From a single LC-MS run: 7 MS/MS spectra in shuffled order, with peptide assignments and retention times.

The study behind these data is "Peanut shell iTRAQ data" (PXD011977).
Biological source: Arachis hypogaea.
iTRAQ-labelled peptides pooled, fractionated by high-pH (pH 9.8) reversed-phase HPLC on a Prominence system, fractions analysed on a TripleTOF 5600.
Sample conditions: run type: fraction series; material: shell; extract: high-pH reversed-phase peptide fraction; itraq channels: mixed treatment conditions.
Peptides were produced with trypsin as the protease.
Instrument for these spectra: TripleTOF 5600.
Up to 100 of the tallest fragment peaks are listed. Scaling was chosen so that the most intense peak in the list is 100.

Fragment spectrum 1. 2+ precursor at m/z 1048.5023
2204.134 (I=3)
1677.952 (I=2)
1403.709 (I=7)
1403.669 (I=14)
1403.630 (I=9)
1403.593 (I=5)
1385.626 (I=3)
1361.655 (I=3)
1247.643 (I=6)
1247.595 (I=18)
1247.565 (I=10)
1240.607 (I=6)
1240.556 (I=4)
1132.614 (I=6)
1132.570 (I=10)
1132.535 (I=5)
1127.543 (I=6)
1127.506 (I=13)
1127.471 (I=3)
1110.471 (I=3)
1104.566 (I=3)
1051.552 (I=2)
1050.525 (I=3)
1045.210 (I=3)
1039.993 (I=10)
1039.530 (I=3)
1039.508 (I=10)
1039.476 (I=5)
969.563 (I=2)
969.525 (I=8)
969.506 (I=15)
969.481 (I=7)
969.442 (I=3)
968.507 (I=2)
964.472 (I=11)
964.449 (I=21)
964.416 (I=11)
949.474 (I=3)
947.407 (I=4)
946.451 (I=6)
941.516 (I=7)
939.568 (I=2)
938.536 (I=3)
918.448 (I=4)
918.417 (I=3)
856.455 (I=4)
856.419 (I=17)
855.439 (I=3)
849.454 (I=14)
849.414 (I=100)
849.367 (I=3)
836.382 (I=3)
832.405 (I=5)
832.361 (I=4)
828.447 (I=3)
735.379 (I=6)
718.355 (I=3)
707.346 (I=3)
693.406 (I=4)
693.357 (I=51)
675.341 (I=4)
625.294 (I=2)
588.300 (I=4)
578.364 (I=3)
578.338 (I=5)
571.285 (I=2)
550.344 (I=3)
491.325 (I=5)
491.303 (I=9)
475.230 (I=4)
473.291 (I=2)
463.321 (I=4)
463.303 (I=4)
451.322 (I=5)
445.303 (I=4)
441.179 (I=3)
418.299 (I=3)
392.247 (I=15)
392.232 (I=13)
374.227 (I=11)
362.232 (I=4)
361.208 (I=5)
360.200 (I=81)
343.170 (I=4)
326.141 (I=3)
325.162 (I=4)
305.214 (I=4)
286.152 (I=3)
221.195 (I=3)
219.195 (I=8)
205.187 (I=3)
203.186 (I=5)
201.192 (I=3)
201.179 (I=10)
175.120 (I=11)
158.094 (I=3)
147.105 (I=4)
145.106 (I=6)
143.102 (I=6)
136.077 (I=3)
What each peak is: 136.077 Imm-Y; 158.094 y1-NH3; 175.120 y1; 286.152 y2-NH3; 305.214 intact tag; 343.170 y3-NH3; 360.200 y3; 392.247 b1; 463.321 a2; 475.230 y4; 550.344 a3; 571.285 y5-NH3; 578.338 b3; 588.300 y5; 718.355 y6-NH3; 735.379 y6; 828.447 a5; 832.405 y7-NH3; 849.414 y7; 856.419 b5; 947.407 y8-NH3; 964.449 y8; 969.525 b6; 1039.508 prec-H2O 2+; 1039.993 prec-NH3 2+; 1110.471 y9-NH3; 1127.506 y9; 1132.570 b7; 1240.607 y10; 1247.595 b8; 1361.655 b9; 1403.669 y11
Leading candidate: [iTRAQ8plex]-SVSDYLYN[Deamidated]NFLN[Deamidated]GQR (firm)
tR = 36.2 min

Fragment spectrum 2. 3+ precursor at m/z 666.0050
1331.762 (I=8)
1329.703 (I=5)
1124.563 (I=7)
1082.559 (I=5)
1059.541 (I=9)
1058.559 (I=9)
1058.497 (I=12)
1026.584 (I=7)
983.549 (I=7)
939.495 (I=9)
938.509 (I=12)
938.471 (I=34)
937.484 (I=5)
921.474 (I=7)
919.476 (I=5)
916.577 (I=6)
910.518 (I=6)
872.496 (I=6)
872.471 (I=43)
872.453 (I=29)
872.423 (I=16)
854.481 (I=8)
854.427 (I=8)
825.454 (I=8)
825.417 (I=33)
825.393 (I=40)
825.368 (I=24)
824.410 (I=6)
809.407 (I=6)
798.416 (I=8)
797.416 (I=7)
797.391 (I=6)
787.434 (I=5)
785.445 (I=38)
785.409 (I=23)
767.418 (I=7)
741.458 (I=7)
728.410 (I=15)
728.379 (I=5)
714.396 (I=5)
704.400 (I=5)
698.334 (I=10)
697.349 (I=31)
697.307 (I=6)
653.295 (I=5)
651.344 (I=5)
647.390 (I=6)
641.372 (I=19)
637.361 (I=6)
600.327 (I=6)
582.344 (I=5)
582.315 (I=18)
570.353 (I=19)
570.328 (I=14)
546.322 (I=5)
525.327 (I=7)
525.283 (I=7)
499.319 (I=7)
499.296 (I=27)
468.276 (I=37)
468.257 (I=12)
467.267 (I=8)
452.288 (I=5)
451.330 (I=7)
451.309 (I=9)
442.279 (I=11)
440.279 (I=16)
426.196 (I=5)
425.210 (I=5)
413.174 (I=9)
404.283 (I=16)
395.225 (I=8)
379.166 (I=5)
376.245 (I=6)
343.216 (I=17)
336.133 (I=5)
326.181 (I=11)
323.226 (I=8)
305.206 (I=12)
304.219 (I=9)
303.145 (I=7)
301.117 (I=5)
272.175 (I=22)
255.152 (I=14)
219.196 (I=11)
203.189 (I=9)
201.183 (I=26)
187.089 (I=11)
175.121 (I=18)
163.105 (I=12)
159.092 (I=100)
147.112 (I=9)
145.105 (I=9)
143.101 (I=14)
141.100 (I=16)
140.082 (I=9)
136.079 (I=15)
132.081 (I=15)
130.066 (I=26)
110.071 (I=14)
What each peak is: 159.092 Imm-W; 175.121 y1; 272.175 y2; 326.181 y3-NH3; 343.216 y3; 440.279 a1; 442.279 y4; 468.276 b1; 499.296 y5; 570.328 y6; 582.315 b3; 641.372 y7; 697.349 b4; 728.410 y8; 767.418 y9-H2O; 825.393 b5; 872.453 y10; 921.474 b6-NH3; 938.471 b6; 1124.563 b7
Leading candidate: [iTRAQ8plex]-YGGN[Deamidated]QLWSGSAAGVAPR (firm)
tR = 21.4 min

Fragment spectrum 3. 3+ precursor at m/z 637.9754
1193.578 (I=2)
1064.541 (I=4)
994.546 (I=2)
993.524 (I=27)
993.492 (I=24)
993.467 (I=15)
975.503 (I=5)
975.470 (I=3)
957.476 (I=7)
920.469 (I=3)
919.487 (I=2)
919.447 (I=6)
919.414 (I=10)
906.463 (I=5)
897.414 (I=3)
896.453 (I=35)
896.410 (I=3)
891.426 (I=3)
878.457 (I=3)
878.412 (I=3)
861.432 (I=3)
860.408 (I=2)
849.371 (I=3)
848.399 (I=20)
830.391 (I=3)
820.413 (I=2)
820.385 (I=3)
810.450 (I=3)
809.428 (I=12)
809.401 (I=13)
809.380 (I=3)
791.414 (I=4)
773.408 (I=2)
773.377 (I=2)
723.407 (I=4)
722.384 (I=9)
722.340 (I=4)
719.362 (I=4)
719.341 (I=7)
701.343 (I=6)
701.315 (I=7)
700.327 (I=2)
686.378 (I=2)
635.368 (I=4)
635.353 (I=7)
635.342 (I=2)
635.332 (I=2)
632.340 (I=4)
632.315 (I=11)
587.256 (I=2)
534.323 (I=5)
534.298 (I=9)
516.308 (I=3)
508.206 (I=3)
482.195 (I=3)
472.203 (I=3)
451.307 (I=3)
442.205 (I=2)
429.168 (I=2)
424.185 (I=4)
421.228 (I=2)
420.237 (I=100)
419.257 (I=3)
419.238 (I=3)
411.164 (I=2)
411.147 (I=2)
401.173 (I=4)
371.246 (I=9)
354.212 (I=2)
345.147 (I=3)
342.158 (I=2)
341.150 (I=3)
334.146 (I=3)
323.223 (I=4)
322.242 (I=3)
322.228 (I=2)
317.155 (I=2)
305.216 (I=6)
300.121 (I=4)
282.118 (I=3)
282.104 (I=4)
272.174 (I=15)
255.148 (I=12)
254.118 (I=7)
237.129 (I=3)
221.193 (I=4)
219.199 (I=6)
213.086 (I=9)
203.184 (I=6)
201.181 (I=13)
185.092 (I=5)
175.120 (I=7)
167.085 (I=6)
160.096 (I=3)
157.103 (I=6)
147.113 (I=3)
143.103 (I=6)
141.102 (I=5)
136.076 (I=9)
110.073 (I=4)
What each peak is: 136.076 Imm-Y; 175.120 y1; 185.092 int PS; 213.086 int PN[Deamidated]; 255.148 y2-NH3; 272.174 y2; 300.121 int PN[Deamidated]S; 305.216 intact tag; 354.212 y3-NH3; 371.246 y3; 420.237 b1; 534.298 y4; 632.315 b3; 635.353 y5; 701.343 b4-H2O; 719.362 b4; 722.384 y6; 791.414 y7-H2O; 809.428 y7; 830.391 b5-H2O; 848.399 b5; 896.453 y8; 919.447 b6; 975.503 y9-H2O; 993.492 y9; 1064.541 y10; 1193.578 y11
Leading candidate: [iTRAQ8plex]-DPN[Deamidated]SEAPSSSTYVPR (good)
tR = 8.7 min

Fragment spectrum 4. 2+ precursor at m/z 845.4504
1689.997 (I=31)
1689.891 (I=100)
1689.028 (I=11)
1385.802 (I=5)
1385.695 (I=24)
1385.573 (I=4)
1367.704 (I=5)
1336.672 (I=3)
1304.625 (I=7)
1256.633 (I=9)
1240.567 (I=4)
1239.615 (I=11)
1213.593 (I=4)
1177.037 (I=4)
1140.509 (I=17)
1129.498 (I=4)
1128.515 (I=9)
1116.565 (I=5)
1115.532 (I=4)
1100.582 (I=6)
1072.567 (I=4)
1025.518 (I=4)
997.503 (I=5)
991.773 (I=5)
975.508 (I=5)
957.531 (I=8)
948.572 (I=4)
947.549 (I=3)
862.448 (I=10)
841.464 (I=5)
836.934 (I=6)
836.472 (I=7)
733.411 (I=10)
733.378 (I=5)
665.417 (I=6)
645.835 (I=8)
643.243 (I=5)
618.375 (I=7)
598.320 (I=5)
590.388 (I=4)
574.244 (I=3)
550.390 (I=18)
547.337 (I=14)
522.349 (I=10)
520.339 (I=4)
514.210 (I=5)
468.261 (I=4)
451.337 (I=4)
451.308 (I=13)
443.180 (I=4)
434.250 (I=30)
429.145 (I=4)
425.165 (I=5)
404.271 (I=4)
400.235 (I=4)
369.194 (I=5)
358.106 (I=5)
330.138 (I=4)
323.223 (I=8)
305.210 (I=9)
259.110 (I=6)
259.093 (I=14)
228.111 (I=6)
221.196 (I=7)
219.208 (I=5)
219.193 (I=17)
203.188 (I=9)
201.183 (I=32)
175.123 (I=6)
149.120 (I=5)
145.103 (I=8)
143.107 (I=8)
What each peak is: 434.250 b1; 547.337 b2; 550.390 y2; 590.388 a3; 618.375 b3; 665.417 y3; 733.411 b4; 836.472 prec-H2O 2+; 836.934 prec-NH3 2+; 862.448 b5; 957.531 y5; 1025.518 b6; 1072.567 y6; 1239.615 b8
Leading candidate: [iTRAQ8plex]-EIAN[Deamidated]EYDVK[iTRAQ8plex] (firm)
tR = 14.0 min

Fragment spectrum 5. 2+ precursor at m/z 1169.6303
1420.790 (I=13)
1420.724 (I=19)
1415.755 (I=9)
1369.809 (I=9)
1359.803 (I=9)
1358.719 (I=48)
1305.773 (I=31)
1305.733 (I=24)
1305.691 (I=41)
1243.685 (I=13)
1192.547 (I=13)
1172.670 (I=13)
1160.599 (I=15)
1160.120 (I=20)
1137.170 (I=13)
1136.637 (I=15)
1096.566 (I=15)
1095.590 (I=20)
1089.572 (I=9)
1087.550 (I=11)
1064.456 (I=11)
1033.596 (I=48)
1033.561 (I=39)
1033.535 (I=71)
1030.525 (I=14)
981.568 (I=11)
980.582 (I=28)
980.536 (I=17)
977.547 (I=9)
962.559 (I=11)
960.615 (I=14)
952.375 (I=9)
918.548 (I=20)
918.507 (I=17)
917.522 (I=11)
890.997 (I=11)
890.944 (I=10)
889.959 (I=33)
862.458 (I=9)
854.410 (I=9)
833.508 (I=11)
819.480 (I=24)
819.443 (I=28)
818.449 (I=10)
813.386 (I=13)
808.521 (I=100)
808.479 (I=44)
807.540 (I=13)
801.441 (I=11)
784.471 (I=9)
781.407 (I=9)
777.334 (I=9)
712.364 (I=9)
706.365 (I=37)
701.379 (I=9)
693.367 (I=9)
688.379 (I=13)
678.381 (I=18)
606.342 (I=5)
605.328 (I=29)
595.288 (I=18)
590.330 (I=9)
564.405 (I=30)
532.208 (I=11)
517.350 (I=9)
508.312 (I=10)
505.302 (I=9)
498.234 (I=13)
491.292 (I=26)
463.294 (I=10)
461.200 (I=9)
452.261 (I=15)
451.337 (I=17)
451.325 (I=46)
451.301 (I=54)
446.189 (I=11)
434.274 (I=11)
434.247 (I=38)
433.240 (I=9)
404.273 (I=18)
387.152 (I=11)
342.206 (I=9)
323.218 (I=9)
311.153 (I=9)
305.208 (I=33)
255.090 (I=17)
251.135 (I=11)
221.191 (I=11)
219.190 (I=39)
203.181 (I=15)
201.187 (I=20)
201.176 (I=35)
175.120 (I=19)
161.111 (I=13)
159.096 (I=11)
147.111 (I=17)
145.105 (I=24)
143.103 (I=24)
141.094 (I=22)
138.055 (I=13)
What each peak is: 451.325 y1; 463.294 a1; 491.292 b1; 564.405 y2; 605.328 b2; 678.381 a3; 688.379 b3-H2O; 801.441 b4-H2O; 808.521 y4; 819.480 b4; 918.548 b5; 962.559 y6-H2O; 980.582 y6; 1033.561 b6; 1095.590 y7; 1243.685 b8; 1305.733 y9; 1358.719 b9; 1415.755 b10; 1420.790 y10
Leading candidate: [iTRAQ8plex]-WNTIVDPLN[Deamidated]GDPFIK[iTRAQ8plex] (firm)
tR = 48.7 min

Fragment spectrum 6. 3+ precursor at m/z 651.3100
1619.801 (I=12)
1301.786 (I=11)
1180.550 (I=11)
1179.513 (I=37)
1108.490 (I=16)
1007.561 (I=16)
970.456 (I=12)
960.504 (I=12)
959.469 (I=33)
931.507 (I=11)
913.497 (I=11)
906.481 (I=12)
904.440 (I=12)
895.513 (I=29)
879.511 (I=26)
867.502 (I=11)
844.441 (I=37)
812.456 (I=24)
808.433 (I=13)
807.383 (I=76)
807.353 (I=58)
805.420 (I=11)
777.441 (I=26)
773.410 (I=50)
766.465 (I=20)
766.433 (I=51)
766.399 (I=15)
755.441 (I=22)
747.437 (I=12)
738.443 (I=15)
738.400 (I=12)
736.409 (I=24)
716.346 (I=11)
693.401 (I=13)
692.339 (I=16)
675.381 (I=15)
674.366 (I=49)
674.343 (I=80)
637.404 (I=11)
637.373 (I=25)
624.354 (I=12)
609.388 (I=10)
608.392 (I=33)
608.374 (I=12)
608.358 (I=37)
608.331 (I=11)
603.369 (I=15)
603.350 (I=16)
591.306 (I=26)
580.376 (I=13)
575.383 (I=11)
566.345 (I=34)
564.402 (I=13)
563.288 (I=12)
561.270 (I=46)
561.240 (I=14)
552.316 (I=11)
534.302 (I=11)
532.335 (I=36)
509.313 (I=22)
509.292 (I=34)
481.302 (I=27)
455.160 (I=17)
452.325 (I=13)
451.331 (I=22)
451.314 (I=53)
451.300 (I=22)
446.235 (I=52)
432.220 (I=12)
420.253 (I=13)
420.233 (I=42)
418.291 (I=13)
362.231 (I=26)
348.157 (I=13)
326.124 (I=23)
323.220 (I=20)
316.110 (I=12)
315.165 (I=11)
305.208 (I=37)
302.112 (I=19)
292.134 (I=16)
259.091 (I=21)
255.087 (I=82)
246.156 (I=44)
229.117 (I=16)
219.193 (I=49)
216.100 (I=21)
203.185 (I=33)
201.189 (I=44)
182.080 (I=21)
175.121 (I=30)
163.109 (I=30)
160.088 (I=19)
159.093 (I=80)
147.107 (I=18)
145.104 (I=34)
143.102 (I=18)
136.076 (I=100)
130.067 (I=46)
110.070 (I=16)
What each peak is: 159.093 Imm-W; 175.121 y1; 246.156 y2; 316.110 int DAE; 420.233 b1; 446.235 y4; 561.270 y5; 591.306 b3; 674.343 y6; 692.339 b4; 773.410 y7; 807.383 b5; 844.441 y8; 959.469 y9; 1108.490 b7; 1179.513 b8
Leading candidate: [iTRAQ8plex]-N[Deamidated]GNTDWDAVIDAEAR (firm)
tR = 28.7 min

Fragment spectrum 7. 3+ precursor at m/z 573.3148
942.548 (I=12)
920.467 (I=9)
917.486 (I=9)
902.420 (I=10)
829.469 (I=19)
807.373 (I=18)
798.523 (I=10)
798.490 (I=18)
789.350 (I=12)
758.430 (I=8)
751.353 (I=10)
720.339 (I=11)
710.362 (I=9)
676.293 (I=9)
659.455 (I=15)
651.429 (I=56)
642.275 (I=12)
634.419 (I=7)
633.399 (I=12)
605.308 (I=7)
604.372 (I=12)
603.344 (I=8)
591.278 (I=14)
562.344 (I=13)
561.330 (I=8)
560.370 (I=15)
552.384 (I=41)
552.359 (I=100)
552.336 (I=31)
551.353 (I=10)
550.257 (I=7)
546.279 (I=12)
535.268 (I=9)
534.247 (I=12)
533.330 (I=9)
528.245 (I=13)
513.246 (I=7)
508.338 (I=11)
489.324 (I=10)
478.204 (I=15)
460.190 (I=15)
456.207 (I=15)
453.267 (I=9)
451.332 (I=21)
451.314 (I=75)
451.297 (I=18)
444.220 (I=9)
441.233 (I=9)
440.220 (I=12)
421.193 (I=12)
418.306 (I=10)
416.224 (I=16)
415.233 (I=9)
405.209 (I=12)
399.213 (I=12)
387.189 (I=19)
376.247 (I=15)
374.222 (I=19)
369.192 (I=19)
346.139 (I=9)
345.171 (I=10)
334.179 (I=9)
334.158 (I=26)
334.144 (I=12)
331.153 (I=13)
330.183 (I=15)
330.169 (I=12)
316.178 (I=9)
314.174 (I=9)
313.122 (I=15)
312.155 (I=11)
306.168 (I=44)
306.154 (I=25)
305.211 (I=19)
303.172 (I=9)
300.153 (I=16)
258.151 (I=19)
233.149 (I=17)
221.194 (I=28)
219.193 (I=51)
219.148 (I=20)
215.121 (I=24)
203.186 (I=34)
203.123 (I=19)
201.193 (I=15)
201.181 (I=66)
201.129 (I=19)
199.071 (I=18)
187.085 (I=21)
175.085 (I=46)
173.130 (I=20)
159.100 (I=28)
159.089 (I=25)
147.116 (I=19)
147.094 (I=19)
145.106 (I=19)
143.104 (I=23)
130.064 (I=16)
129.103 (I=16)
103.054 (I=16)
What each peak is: 300.153 int GIE; 305.211 intact tag; 334.158 b2; 387.189 int SGIE; 421.193 b3; 444.220 int WSGI; 451.314 y1; 460.190 b4-H2O; 478.204 b4; 552.359 y2; 634.419 y3-NH3; 651.429 y3; 720.339 b6; 789.350 b7-H2O; 798.490 y4; 807.373 b7; 920.467 b8
Leading candidate: FWSGIESLFVTK[iTRAQ8plex] (firm)
tR = 49.6 min